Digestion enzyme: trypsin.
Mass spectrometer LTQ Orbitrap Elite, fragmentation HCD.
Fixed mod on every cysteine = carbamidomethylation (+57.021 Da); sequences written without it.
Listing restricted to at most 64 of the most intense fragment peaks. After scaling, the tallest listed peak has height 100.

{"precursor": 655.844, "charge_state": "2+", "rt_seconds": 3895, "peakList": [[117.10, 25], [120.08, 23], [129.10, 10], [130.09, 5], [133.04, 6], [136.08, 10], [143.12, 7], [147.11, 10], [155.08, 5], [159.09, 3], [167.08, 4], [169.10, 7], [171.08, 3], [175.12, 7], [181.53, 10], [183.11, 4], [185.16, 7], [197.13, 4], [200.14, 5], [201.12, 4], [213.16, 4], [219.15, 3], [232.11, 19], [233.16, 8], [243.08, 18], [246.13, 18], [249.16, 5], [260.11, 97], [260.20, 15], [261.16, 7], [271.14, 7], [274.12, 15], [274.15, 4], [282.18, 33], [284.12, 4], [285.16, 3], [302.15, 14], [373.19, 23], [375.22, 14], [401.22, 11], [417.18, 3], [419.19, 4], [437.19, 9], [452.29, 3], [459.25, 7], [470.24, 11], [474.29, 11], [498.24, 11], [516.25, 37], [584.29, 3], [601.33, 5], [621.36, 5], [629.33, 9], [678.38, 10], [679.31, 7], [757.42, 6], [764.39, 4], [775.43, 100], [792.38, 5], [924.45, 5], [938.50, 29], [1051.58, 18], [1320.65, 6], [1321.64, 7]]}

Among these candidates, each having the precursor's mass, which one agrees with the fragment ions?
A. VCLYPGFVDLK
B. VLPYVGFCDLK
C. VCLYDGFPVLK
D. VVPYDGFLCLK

A; VCLYPGFVDLK. A count of matched b and y ions gives 11 for A, 4 for B, 7 for C and 3 for D.

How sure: high, 99%
Explained peaks: y_7 (775.43); b_2 (260.11); int. PGFVD (516.25); y_8 (938.50); b_3 (373.19); imm(F) (120.08); a_2 (232.11); int. CL-CO (246.13); y_9 (1051.58); y_2 (260.20); int. CL (274.12); y_3 (375.22); int. PGF (302.15); int. PGFV (401.22); y_4 (474.29); y_1-H2O (129.10); y_6 (678.38); imm(Y) (136.08); y_1 (147.11); int. CLY (437.19); y_7-H2O (757.42); imm(C(cam)) (133.04); int. PG (155.08); y_5 (621.36); y_1-NH3 (130.09); int. GFVD (419.19)